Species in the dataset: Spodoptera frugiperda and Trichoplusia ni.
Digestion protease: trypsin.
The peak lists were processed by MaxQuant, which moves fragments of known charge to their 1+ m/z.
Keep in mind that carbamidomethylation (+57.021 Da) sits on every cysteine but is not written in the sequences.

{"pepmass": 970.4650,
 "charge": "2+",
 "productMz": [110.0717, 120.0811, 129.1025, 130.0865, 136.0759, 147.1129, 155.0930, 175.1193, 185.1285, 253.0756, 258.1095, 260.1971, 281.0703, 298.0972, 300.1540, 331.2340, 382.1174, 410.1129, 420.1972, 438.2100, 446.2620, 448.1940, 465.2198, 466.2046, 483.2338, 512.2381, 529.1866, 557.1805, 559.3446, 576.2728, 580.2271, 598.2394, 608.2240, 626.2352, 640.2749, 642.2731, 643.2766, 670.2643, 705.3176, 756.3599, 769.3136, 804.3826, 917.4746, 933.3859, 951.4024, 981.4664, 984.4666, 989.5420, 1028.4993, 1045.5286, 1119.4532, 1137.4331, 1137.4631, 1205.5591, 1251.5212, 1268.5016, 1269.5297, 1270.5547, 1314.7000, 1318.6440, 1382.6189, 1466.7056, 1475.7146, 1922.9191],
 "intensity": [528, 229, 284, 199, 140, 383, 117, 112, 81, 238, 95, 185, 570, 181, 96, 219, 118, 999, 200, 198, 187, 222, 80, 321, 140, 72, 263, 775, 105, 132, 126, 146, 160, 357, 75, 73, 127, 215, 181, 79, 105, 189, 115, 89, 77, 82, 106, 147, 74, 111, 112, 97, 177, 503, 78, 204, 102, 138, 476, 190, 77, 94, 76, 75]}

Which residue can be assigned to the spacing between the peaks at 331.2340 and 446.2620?
Peak-to-peak difference 115.0280; matches aspartate (D), residue mass 115.0269.

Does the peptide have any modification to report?
None to report.

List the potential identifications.
EAGAHCPLDGEMLLDALK, very high

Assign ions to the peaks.
110.0717 (imm H), 129.1025 (y1-H2O), 130.0865 (y1-NH3), 147.1129 (y1), 258.1095 (b3), 260.1971 (y2), 300.1540 (internal LDA), 331.2340 (y3), 438.2100 (a5), 446.2620 (y4), 448.1940 (b5-H2O), 466.2046 (b5), 512.2381 (internal PLDGE), 559.3446 (y5), 598.2394 (a6), 608.2240 (b6-H2O), 626.2352 (b6), 643.2766 (internal PLDGEM), 933.3859 (b9-H2O), 951.4024 (b9), 989.5420 (y9), 1119.4532 (b11-H2O), 1137.4631 (b11), 1268.5016 (b12), 1314.7000 (y12)

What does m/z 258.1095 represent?
m/z 258.1095 is due to b3, that is, the first 3 residues (EAG), charge 1+.

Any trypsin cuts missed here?
Missed cleavages: none.

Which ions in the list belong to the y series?
y1, y2, y3, y4, y5, y9 and y12.

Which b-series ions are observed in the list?
b3, b5, b6, b9, b11 and b12.